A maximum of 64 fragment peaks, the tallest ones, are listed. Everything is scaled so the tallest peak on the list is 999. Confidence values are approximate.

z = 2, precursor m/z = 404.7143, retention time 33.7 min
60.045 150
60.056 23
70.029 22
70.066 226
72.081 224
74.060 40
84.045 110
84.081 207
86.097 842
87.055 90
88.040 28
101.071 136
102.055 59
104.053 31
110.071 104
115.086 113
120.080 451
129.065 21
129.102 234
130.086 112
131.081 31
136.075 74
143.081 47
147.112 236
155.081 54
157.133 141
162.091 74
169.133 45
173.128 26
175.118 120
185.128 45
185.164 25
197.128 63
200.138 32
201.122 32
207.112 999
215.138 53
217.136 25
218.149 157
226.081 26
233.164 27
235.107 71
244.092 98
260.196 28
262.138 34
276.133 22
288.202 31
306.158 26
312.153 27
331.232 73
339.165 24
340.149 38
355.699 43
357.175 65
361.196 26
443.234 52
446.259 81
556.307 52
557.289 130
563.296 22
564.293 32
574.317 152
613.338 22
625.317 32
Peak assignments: a2+ 207.112, imm(L/I) 86.097, imm(F) 120.080, y1+ 147.112, y1-H2O+ 129.102, imm(K-NH3) 84.081, y2+ 218.149, y5+ 574.317, a1+ 60.045, int IA-CO 157.133, imm(Q) 101.071, y5-NH3+ 557.289, y1-NH3+ 130.086, imm(Q-NH3) 84.045, int QD 244.092, y4+ 446.259, y3+ 331.232, b2+ 235.107, int QDI 357.175, y5-H2O+ 556.307, int IA 185.128, y2-H2O+ 200.138, y2-NH3+ 201.122, imm(D) 88.040, y6++ 361.196, int FQ 276.133
Ranked matches:
- SFQDIAK, 0.99
PTMs: none
Molecular formula: C36H57N9O12
Monoisotopic mass: 807.4127 Da
Backbone bonds with an ion: 6 of 6
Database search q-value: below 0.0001
Measured neutral mass: 807.414 Da
Stretches of unproven order: none

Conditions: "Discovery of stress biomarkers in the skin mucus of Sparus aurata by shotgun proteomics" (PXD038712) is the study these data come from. Source organism: Sparus aurata. Conditions of this sample: material: skin mucus; treatment: hypoxia. The proteins had been digested by trypsin. The measurements were made on Q Exactive.